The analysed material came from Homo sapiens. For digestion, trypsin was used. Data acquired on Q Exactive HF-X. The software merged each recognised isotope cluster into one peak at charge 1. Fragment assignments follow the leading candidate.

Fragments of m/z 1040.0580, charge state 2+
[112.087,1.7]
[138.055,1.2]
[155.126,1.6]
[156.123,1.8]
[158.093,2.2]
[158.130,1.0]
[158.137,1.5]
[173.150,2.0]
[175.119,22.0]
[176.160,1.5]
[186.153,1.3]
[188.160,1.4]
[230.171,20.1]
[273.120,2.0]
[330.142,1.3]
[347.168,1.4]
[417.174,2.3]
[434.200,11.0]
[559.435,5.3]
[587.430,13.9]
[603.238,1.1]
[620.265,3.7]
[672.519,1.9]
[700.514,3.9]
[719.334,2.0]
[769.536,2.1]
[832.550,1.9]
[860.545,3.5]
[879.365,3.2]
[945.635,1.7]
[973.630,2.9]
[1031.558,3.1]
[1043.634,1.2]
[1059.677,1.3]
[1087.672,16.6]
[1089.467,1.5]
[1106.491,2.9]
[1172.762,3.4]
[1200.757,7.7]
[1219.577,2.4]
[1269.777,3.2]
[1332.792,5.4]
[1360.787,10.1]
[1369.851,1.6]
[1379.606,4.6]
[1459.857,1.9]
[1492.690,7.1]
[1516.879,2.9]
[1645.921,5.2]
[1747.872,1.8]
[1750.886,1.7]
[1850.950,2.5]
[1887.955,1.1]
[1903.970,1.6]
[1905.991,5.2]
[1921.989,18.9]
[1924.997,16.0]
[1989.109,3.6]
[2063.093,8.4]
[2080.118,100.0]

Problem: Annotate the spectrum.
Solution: 175.12 (y1), 347.17 (y3), 434.20 (y4), 620.27 (y6), 719.33 (y7), 879.37 (y8), 1106.49 (y10), 1219.58 (y11), 1379.61 (y12), 1492.69 (y13), 587.43 (b1), 700.51 (b2), 860.55 (b3), 973.63 (b4), 1087.67 (b5), 1200.76 (b6), 1360.79 (b7), 1459.86 (b8), 1516.88 (b9), 1645.92 (b10), 158.09 (y1-NH3), 273.12 (y2-NH3), 330.14 (y3-NH3), 417.17 (y4-NH3), 603.24 (y6-NH3), 1089.47 (y10-NH3), 559.44 (a1), 672.52 (a2), 832.55 (a3), 945.64 (a4), 1059.68 (a5), 1172.76 (a6), 1332.79 (a7), 112.09 (R-NH3 immonium), 230.17 (whole tag)

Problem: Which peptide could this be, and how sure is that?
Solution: [TMT6plex]-K[TMT6plex]LC[Carbamidomethyl]LNIC[Carbamidomethyl]VGESGDR - 99%

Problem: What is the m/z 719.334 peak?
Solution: The peak at m/z 719.334 is the ion y7, which here means the last 7 residues (VGESGDR), charge 1+.

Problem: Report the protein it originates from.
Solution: Large ribosomal subunit protein uL5 (RPL11, P62913), residues 19 to 32.